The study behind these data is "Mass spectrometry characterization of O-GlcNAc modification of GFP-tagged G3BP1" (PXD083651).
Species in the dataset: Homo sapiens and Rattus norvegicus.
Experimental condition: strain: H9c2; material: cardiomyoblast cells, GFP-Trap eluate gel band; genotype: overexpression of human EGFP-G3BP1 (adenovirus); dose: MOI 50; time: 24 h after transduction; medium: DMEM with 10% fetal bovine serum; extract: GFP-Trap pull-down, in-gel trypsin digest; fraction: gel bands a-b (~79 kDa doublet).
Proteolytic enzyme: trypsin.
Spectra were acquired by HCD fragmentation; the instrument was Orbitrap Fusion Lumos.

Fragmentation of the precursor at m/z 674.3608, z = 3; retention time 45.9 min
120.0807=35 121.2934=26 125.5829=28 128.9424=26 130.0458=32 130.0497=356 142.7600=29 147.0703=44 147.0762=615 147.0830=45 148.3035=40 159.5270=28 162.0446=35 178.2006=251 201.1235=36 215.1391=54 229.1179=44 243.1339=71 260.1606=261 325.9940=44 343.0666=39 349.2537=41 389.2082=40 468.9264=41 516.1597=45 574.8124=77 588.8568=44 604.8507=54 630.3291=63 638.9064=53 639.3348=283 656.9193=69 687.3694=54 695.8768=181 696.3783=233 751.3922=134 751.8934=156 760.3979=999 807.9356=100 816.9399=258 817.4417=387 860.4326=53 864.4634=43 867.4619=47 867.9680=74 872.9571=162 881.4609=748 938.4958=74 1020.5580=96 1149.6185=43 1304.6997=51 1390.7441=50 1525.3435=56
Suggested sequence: EVTQLRHGVQELEIELQ (confidence 0.99)
Calculated monoisotopic mass: 2020.0589 Da | Precursor error: +0.8 ppm | Intensity explained: 75% | Cleavages seen: 10 of 16 | Order taken from the database: E1-V2, T3-H7, G8-V9
Interpreted peaks: 147.0762 -> y1, 260.1606 -> y2, 229.1179 -> b2, 864.4634 -> b7, 1020.5580 -> b9, 574.8124 -> b10 2+, 639.3348 -> b11 2+, 1390.7441 -> b12, 695.8768 -> b12 2+, 760.3979 -> b13 2+, 816.9399 -> b14 2+, 881.4609 -> b15 2+, 130.0497 -> y1-NH3, 243.1339 -> y2-NH3, 630.3291 -> b11-H2O 2+, 687.3694 -> b12-NH3 2+, 751.3922 -> b13-H2O 2+, 807.9356 -> b14-H2O 2+, 201.1235 -> a2, 696.3783 -> b12 2+ isotope, 751.8934 -> b13-H2O 2+ isotope, 817.4417 -> b14 2+ isotope